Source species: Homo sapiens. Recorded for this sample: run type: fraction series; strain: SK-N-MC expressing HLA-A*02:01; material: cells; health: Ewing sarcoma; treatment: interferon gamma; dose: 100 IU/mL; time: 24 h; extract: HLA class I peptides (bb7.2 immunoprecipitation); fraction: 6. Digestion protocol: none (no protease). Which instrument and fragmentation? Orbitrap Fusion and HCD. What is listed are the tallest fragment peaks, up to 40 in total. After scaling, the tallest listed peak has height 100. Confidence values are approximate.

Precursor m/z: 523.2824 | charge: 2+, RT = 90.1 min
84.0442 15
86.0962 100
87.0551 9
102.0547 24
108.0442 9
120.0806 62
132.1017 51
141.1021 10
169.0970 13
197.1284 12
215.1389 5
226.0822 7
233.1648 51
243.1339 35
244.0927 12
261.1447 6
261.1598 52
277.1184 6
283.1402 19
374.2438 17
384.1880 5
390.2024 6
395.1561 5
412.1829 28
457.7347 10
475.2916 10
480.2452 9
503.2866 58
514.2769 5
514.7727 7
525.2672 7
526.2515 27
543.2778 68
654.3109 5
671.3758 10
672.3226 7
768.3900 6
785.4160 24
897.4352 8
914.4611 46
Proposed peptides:
1. FLLEPANEI	0.99
Chemical formula: C49H76N10O15
Calculated monoisotopic mass: 1044.5492 Da
Error: +1.0 ppm
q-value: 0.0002
Residues whose order the peaks leave open: F1-L2, P5-A6
Annotated peaks: 86.0962: imm(L/I), 543.2778: y5, 120.0806: imm(F), 503.2866: b4, 261.1598: b2, 233.1648: a2, 132.1017: y1, 914.4611: b8, 243.1339: y2-H2O, 412.1829: internal-EPAN, 526.2515: y5-NH3, 102.0547: imm(E), 785.4160: b7, 283.1402: internal-PAN, 374.2438: b3, 84.0442: imm(E-H2O), 169.0970: internal-PA, 244.0927: internal-NE, 141.1021: internal-PA-CO, 671.3758: b6, 475.2916: a4, 87.0551: imm(N), 897.4352: b8-NH3, 672.3226: y6, 514.7727: p-NH3^2, 525.2672: y5-H2O, 226.0822: internal-NE-H2O, 261.1447: y2, 768.3900: b7-NH3, 654.3109: y6-H2O, 514.2769: p-H2O^2